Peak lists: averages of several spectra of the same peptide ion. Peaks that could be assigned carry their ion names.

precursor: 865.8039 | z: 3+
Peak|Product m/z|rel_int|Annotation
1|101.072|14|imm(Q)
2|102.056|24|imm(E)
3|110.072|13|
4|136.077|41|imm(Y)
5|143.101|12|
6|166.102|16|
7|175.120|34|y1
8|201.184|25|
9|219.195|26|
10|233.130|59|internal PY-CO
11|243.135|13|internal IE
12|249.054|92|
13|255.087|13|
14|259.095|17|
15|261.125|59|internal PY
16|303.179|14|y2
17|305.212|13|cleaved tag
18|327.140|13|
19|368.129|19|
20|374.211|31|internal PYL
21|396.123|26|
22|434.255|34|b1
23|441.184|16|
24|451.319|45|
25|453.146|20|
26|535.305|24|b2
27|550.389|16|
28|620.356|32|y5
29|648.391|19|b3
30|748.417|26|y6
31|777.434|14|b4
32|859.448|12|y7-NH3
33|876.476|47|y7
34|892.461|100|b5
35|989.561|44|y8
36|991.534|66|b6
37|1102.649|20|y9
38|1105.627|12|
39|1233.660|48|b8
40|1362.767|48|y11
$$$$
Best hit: [iTRAQ8plex]-ETIEDVLEPYLIQQGFLQR
Reliability: 99%
Modified residues: an iTRAQ 8-plex tag on the N-terminus | Calculated monoisotopic mass: 2594.3899 Da | Bonds covered: 14 of 18 | Order taken from the database: L7-E8, P9-Y10, G15-L17

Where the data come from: The biological material was derived from Escherichia coli. The technique used to fragment the peptides was HCD.